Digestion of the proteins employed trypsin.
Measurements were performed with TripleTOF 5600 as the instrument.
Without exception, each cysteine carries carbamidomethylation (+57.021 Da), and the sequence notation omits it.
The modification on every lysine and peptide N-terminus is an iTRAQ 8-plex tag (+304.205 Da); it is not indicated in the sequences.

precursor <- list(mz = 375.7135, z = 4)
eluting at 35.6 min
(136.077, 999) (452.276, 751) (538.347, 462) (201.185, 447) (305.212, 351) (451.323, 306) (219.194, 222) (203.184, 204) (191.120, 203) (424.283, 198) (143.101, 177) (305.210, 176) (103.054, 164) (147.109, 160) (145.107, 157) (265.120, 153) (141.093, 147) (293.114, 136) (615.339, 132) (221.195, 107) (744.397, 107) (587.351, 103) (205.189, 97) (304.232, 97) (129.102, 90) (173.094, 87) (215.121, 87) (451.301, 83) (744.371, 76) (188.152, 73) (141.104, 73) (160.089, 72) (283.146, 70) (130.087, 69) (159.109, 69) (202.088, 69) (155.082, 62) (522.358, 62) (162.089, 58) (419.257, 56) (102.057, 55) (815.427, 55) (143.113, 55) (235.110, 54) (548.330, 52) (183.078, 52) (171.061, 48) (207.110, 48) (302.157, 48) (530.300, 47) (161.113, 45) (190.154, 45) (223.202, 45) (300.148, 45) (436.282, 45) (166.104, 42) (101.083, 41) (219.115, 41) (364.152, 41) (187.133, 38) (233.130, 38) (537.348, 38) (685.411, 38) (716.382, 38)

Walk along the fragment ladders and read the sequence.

The precursor sits at m/z 375.7135 with charge 4+, so the neutral mass is 1498.825 Da.

y ladder (C-terminus first), start = water + proton (19.018):
y1 451.323: +432.305 = K(+304.21)
y2 538.347: +87.024 = S
y3 685.411: +147.064 = F
The gap from the last y ion to the whole peptide (MH+) is 814.42, which corresponds to an unresolved gap

Stepping through the b ions from the N-terminus, beginning from a proton (1.007):
b1 452.276: +451.269 = F with the terminal +304.21
b2 615.339: +163.063 = Y
b3 744.397: +129.058 = E
b4 815.427: +71.030 = A
Final b -> MH+ less water: 666.39 = an unresolved gap

The matching peptide is FYEAFSK; 1498.828 Da is its calculated mass.

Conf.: firm, 99%
Identified fragments: 136.077 Imm-Y, 305.210 whole tag, 424.283 a1, 451.323 y1, 452.276 b1, 538.347 y2, 587.351 a2, 615.339 b2, 685.411 y3, 716.382 a3, 744.397 b3, 815.427 b4